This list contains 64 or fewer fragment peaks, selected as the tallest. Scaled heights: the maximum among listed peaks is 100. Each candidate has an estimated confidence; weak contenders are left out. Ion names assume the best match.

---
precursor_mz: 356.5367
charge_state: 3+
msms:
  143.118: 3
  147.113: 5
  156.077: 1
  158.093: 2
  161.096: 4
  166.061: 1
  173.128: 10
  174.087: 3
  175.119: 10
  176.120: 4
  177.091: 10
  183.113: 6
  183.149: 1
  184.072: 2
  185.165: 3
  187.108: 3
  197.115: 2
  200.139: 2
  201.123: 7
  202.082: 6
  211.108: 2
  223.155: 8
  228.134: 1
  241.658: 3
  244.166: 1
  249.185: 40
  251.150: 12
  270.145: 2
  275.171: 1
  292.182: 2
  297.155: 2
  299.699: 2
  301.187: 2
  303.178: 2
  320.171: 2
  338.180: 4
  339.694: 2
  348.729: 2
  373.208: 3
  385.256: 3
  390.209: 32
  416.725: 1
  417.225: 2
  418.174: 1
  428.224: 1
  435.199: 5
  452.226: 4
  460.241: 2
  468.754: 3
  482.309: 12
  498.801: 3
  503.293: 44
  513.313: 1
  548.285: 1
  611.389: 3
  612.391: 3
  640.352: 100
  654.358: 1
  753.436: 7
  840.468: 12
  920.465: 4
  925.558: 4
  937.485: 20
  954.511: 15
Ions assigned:
ion	m/z
y1+	175.119
y2+	303.178
y3+	390.209
y4+	503.293
y5+	640.352
y6+	753.436
y7+	840.468
y8+	954.511
b2+	228.134
y1-NH3+	158.093
y8-NH3+	937.485
y8-H2O++	468.754
b2-NH3+	211.108
b3-H2O+	297.155
b5-NH3+	548.285
a2+	200.139
int. SI-CO	173.128
int. NS-CO	174.087
int. SI-H2O	183.113
int. NS-H2O	184.072
int. SI	201.123
int. NS	202.082
int. IH-CO	223.155
int. IH	251.150
int. SIH-H2O	320.171
int. SIH	338.180
int. NSIH	452.226
y1+ isotope	176.120
Best candidate: LNSIHISQR [99%]
Modified residues: none
Elemental formula: C45H78N16O14
Monoisotopic mass: 1066.5883 Da
Mass error: -0.1 ppm
Intensity explained: 70%
Source protein: Activating signal cointegrator 1 complex subunit 1 (Ascc1, Q9D8Z1)
Position in protein: 330-338
Taxon: Mus musculus
Order not fixed by the main ion series: none

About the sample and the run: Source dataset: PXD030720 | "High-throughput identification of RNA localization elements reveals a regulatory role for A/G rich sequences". Sample organism: Mus musculus. Sample conditions: material: RNA pull-down eluate from differentiated neuronal cell lysate; extract: desthiobiotinylated RNA affinity purification. The proteins underwent trypsin digestion. MS used: Q Exactive HF. Note that fragments of known charge are reported as if singly charged.